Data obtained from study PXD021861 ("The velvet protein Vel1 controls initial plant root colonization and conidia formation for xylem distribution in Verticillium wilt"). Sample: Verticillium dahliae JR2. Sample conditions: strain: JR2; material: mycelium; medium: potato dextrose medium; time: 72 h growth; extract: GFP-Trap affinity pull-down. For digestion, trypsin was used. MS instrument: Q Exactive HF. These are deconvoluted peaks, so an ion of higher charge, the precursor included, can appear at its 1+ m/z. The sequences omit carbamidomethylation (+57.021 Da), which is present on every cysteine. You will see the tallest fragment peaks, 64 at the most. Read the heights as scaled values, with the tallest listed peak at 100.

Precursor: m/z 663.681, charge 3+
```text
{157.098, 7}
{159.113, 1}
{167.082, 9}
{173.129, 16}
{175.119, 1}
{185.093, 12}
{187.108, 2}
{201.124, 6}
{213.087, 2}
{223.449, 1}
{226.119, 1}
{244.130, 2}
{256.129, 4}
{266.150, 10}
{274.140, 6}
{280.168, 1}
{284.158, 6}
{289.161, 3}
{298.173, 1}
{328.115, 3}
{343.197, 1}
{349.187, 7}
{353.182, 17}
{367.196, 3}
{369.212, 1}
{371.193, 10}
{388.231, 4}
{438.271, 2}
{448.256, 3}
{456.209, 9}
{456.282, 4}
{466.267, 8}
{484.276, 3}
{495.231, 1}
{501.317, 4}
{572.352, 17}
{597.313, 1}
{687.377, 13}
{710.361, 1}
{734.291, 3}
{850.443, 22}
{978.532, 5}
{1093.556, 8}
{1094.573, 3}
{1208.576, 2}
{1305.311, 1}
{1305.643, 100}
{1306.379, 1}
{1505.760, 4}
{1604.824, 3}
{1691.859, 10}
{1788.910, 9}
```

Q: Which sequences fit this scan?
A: VTPSVSIPDDKYDALVNR, 99%

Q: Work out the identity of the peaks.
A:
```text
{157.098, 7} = int(PS-CO)
{159.113, 1} = int(SV-CO)
{167.082, 9} = int(PS-H2O)
{173.129, 16} = a2
{175.119, 1} = y1
{185.093, 12} = int(PS)
{187.108, 2} = int(SV)
{201.124, 6} = b2
{213.087, 2} = int(PD)
{223.449, 1} = ?
{226.119, 1} = ?
{244.130, 2} = int(DK)
{256.129, 4} = int(SVS-H2O)
{266.150, 10} = int(PSV-H2O)
{274.140, 6} = int(SVS)
{280.168, 1} = b3-H2O
{284.158, 6} = int(PSV)
{289.161, 3} = y2
{298.173, 1} = b3
{328.115, 3} = int(PDD)
{343.197, 1} = ?
{349.187, 7} = ?
{353.182, 17} = ?
{367.196, 3} = b4-H2O
{369.212, 1} = ?
{371.193, 10} = int(PSVS)
{388.231, 4} = y3
{438.271, 2} = ?
{448.256, 3} = ?
{456.209, 9} = int(PDDK)
{456.282, 4} = a5
{466.267, 8} = b5-H2O
{484.276, 3} = b5
{495.231, 1} = ?
{501.317, 4} = y4
{572.352, 17} = y5
{597.313, 1} = ?
{687.377, 13} = y6
{710.361, 1} = ?
{734.291, 3} = ?
{850.443, 22} = y7
{978.532, 5} = y8
{1093.556, 8} = y9
{1094.573, 3} = ?
{1208.576, 2} = y10
{1305.311, 1} = ?
{1305.643, 100} = y11
{1306.379, 1} = ?
{1505.760, 4} = y13
{1604.824, 3} = y14
{1691.859, 10} = y15
{1788.910, 9} = y16
```